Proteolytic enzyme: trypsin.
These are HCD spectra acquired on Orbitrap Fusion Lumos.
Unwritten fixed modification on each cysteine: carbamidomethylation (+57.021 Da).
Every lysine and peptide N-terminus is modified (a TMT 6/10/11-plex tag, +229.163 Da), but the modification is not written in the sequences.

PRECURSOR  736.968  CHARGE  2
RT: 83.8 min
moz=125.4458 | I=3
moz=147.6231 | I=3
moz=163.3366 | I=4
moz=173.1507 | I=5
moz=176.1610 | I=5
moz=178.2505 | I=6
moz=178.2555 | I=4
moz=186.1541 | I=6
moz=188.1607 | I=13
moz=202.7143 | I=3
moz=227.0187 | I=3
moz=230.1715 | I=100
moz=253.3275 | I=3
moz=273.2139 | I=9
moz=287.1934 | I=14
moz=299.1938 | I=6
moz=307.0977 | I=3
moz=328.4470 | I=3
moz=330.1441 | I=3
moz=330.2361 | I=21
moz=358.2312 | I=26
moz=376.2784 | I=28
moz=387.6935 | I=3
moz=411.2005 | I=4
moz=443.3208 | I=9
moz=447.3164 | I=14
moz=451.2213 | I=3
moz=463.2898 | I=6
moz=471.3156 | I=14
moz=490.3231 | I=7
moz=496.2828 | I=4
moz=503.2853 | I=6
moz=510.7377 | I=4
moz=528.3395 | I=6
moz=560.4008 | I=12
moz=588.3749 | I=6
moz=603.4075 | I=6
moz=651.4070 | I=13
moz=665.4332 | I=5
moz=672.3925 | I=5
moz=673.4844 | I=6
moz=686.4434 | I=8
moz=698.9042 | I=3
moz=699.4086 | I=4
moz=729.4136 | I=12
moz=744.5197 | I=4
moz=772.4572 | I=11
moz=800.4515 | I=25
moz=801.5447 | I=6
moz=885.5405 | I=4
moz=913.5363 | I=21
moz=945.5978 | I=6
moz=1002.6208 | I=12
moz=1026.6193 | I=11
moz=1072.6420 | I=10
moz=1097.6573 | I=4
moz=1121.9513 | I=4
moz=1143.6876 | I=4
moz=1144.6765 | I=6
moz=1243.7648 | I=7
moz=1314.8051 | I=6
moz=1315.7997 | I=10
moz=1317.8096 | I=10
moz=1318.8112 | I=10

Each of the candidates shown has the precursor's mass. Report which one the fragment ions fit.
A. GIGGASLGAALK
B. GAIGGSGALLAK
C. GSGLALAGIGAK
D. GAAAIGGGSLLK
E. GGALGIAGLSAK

B fits best.

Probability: 0.99
Fragment assignments:
230.1715 cleaved tag
287.1934 b1
330.2361 a2
358.2312 b2
376.2784 y1
443.3208 a3
447.3164 y2
471.3156 b3
528.3395 b4
560.4008 y3
672.3925 b6
673.4844 y4
729.4136 b7
744.5197 y5
772.4572 a8
800.4515 b8
801.5447 y6
885.5405 a9
913.5363 b9
945.5978 y8
1002.6208 y9
1026.6193 b10
1097.6573 b11